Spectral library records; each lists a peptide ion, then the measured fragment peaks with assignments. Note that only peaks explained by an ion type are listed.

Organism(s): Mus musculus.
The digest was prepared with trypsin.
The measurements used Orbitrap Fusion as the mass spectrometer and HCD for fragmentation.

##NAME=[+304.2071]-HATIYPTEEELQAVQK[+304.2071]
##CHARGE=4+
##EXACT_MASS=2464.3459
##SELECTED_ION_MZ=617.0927
mass/charge|Height|assignment
101.071|106|Q immonium
102.055|235|E immonium
110.071|107|H immonium
136.076|49|Y immonium
215.140|45|internal TI
241.082|122|internal EE-H2O
259.093|119|internal EE
281.680|98|y2-NH3(2+)
305.215|255|whole tag
364.224|93|b4(2+)
445.758|153|b5(2+)
451.321|605|y1
494.282|48|b6(2+)
535.804|69|b7-H2O(2+)
544.809|57|b7(2+)
561.369|91|y2-H2O
562.353|273|y2-NH3
579.380|518|y2
586.236|78|internal PTEEE
609.329|195|b8(2+)
664.843|61|b9-H2O(2+)
673.850|463|b9(2+)
678.448|128|y3
727.442|52|b4
729.367|53|b10-H2O(2+)
729.868|79|b10-H2O(2+) 13C
738.372|999|b10(2+)
749.486|60|y4
785.908|47|b11-H2O(2+)
794.915|149|b11(2+)
858.941|101|b12(2+)
890.508|218|b5
Match confidence: 99%